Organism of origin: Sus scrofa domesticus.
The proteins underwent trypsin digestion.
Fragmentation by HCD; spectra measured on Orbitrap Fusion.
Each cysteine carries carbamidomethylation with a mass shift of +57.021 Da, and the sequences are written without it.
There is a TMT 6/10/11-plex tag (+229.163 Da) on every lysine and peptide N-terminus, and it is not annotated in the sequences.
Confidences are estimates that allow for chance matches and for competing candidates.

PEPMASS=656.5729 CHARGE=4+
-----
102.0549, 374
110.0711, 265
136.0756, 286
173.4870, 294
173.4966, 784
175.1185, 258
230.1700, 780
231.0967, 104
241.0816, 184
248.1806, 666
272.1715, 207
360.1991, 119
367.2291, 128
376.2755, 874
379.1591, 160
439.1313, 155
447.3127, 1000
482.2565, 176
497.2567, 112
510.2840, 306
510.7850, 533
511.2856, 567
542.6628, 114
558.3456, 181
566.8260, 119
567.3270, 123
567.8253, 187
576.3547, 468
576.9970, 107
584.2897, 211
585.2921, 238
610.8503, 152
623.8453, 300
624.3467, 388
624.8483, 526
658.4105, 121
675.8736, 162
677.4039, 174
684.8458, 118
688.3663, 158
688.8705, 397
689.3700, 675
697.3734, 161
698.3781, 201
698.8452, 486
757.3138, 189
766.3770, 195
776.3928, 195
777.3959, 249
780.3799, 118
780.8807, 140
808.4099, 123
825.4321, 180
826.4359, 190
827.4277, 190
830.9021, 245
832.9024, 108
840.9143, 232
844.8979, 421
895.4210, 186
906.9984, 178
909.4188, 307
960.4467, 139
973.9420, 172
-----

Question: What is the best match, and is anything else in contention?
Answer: HDCDLLREQYEEETEAK (prob. 99%)

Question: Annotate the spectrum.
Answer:
- imm E, 102.0549
- imm H, 110.0711
- imm Y, 136.0756
- tag ion, 230.1700
- b(1), 367.2291
- y(1), 376.2755
- b(4)²⁺, 379.1591
- y(2), 447.3127
- b(2), 482.2565
- y(3)-H2O, 558.3456
- y(3), 576.3547
- y(12)³⁺, 585.2921
- y(4), 677.4039
- b(9)²⁺, 698.8452
- b(4), 757.3138
- b(10)²⁺, 780.3799
- b(10)²⁺ 13C, 780.8807
- b(11)²⁺, 844.8979
- b(12)²⁺, 909.4188
- b(13)²⁺, 973.9420

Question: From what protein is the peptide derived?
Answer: Myosin-7 (MYH7, P79293), residues 1338 to 1354 (shared; other genes: 22).